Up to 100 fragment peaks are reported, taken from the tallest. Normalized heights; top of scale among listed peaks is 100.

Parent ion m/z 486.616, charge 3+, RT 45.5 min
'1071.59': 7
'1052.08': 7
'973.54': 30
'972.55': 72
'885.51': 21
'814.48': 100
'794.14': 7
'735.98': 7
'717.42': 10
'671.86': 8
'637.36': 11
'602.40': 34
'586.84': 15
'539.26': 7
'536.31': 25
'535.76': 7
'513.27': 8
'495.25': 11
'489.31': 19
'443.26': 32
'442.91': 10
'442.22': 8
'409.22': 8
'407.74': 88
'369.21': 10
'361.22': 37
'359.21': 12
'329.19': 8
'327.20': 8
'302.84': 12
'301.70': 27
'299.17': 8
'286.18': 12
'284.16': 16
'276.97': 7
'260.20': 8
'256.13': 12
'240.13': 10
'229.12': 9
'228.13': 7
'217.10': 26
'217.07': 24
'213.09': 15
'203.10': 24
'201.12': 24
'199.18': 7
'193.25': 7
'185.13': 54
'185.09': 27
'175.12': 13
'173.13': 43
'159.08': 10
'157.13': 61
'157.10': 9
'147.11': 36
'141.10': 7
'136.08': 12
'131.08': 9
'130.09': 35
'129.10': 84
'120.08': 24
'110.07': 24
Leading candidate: LATTVSAPDLKSVR
Confidence in the match: 99%
Formula: C63H112N18O21 | Backbone bonds with an ion: 11 of 13 | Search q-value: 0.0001 | Species: Mus musculus | Neutral mass: 1456.826 Da
Fragment assignments: 131.08 internal SA-CO; 157.13 a2; 159.08 internal SA; 173.13 internal TV-CO; 175.12 y1; 185.09 internal PD-CO; 185.13 b2; 201.12 internal TV; 203.10 internal TT; 213.09 internal PD; 229.12 internal DL; 256.13 internal SAP; 286.18 b3; 301.70 y5^2; 359.21 y6^2; 361.22 y3; 369.21 b4-H2O; 407.74 y7^2; 443.26 y8^2; 489.31 y4; 536.31 y10^2; 586.84 y11^2; 602.40 y5; 637.36 y12^2; 717.42 y6; 814.48 y7; 885.51 y8; 972.55 y9

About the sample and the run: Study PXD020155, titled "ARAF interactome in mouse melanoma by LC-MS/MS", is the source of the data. The biological material was derived from Mus musculus. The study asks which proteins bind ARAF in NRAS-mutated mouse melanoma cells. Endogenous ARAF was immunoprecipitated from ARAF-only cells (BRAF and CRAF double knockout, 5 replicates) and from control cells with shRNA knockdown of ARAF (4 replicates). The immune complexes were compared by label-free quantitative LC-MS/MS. Sample conditions: strain: NRAS-mutated mouse melanoma cells; material: cultured melanoma cells; medium: HAM F-12 with 10% fetal bovine serum; extract: anti-ARAF immunoprecipitation, on-bead tryptic digest. Digestion protease: trypsin. Spectra from Q Exactive HF-X, fragmentation method HCD.